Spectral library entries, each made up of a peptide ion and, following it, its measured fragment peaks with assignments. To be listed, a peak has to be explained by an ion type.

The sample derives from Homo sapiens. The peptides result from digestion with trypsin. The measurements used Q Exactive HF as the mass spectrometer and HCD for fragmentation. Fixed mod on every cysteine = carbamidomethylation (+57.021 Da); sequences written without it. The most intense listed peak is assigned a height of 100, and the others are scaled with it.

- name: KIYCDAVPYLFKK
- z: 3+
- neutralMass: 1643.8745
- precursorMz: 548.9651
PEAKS
120.082|29.6 (immonium F)
129.103|100.0 (y1-H2O+)
130.087|17.1 (y1-NH3+)
136.077|18.9 (immonium Y)
147.114|32.2 (y1+)
374.209|28.9 (internal PYL)
398.244|34.8 (y6++)
422.279|24.0 (y3+)
510.166|15.2 (internal YCDA)
535.363|15.1 (y4+)
680.311|34.1 (b5+)
751.342|55.8 (b6+)
795.474|78.9 (y6+)
Probability: 0.99

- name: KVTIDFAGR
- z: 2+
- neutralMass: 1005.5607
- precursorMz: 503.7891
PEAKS
72.081|26.3 (immonium V)
74.061|9.4 (immonium T)
84.081|100.0 (immonium K-NH3)
86.097|57.3 (immonium L/I)
120.081|14.4 (immonium F)
175.119|19.6 (y1+)
450.247|18.9 (y4+)
565.266|12.8 (y5+)
678.356|12.9 (y6+)
779.403|61.3 (y7+)
878.468|16.6 (y8+)
Probability: 0.99

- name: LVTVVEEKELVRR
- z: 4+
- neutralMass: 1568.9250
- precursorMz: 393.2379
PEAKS
175.119|18.0 (y1+)
185.165|45.0 (a2+)
400.758|8.3 (y6++)
465.281|24.3 (y7++)
520.802|6.1 (y8-H2O++)
529.802|22.4 (y8++)
579.338|100.0 (y9++)
628.872|21.1 (y10++)
679.393|20.0 (y11++)
Probability: 0.99

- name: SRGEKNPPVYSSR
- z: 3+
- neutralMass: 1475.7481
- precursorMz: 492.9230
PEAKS
136.076|5.1 (immonium Y)
169.133|7.1 (internal PV-CO)
175.119|10.7 (y1+)
197.129|4.9 (internal PV)
327.669|14.7 (b6-H2O++)
328.163|32.4 (b6-NH3++)
336.675|13.2 (b6++)
349.183|9.8 (y3+)
354.688|22.5 (y6++)
376.687|28.3 (b7-NH3++)
385.200|12.0 (b7++)
403.214|100.0 (y7++)
430.207|10.2 (b4+)
433.728|8.1 (b8++)
512.248|32.0 (y4+)
558.300|28.0 (b5+)
611.316|27.9 (y5+)
644.348|8.9 (a6+)
654.333|10.9 (b6-H2O+)
655.313|28.4 (b6-NH3+)
672.343|48.4 (b6+)
708.368|96.2 (y6+)
805.421|32.1 (y7+)
Probability: 0.99